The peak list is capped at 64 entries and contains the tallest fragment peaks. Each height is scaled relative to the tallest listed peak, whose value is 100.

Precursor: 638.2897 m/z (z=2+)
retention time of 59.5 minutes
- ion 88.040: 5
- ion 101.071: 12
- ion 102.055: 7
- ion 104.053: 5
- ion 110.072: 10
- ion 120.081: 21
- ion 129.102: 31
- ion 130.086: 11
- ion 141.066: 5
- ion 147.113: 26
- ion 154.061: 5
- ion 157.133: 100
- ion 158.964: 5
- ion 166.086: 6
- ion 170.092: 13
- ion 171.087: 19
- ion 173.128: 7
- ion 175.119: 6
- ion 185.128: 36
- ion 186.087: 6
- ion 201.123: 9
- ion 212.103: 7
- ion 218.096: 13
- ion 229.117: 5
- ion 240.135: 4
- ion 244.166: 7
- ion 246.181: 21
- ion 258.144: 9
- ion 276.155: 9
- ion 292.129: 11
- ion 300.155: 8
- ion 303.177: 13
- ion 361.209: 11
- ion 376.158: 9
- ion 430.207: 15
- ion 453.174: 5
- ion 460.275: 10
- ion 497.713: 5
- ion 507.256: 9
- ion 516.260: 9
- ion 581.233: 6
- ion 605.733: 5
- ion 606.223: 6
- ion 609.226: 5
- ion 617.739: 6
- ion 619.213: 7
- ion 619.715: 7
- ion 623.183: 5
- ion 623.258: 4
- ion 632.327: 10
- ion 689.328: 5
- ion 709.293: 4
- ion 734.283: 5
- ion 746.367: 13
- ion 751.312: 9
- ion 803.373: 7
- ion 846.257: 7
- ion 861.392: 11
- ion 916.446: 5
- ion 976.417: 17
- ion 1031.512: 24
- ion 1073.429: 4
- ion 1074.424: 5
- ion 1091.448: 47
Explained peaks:
147.113	y1
246.181	y2
361.209	y3
460.275	y4
632.327	y6
746.367	y7
861.392	y8
976.417	y9
1091.448	y10
185.128	b2
300.155	b3
129.102	y1-H2O
130.086	y1-NH3
1073.429	y10-H2O
1074.424	y10-NH3
157.133	a2
201.123	LD-CO internal
229.117	LD internal
88.040	immonium D
Possible identities:
1) ALDDDNGDVDVK (99%)
PTMs: none | Elemental formula: C51H82N14O24 | Mass error: +1.7 ppm | Explained intensity: 51% | Bonds covered: 9 of 11 | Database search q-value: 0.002 | Measured neutral mass: 1274.565 Da

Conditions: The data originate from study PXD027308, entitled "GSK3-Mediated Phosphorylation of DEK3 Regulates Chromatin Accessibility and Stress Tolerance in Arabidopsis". Sample species: Arabidopsis thaliana. Recorded for this sample: material: seedling nuclei; time: 10 days old; genotype: DEK3 T313D-GFP (phospho-mimic); treatment: GFP immunoprecipitation; extract: anti-GFP pull-down of cross-linked nuclear extract. The peptides come from proteins digested with trypsin. The mass spectrometer used was Q Exactive, with HCD as the fragmentation method.